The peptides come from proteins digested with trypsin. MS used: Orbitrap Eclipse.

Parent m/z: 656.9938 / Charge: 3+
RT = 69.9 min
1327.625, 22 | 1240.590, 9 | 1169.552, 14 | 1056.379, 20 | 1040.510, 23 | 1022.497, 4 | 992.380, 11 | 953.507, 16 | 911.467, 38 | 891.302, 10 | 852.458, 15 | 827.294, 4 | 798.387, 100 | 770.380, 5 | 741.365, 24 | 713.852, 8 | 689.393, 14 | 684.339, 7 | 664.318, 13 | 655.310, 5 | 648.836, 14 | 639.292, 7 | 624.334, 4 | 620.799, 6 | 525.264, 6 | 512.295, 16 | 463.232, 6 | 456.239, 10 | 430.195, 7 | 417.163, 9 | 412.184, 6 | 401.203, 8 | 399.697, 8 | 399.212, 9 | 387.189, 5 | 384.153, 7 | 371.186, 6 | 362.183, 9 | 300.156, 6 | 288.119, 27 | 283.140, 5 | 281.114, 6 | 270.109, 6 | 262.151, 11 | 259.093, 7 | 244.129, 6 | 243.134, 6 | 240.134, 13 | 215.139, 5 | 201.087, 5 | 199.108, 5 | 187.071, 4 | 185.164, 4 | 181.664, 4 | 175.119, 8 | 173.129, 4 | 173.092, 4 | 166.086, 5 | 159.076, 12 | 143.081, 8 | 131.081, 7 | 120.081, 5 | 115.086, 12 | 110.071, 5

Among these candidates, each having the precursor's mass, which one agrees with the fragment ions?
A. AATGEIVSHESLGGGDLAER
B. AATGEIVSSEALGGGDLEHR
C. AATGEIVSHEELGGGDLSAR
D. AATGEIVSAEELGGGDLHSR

The peptide is AATGEIVSAEELGGGDLHSR (D). Tally of matched b and y ions: 11 for A, 10 for B, 10 for C and 21 for D.

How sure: very high
Fragment assignments: 110.071: H immonium; 115.086: a2; 131.081: internal TG-CO; 143.081: b2; 159.076: internal TG; 173.092: internal AT; 175.119: y1; 187.071: internal GE; 201.087: internal AE; 215.139: internal EI-CO; 243.134: internal EI; 244.129: b3; 259.093: internal EE; 262.151: y2; 270.109: internal TGE-H2O; 283.140: b4-H2O; 288.119: internal TGE; 300.156: internal GEI; 362.183: y7-H2O(2+); 371.186: y7(2+); 387.189: internal VSAE; 399.212: y3; 399.697: y8(2+); 401.203: internal TGEI; 412.184: b5-H2O; 417.163: internal SAEE; 430.195: b5; 456.239: y9(2+); 512.295: y4; 525.264: b6-H2O; 620.799: y12(2+); 624.334: b7-H2O; 655.310: y13-H2O(2+); 664.318: y13(2+); 684.339: y6; 713.852: y14(2+); 741.365: y7; 798.387: y8; 911.467: y9; 1022.497: y10-H2O; 1040.510: y10; 1169.552: y11; 1240.590: y12; 1327.625: y13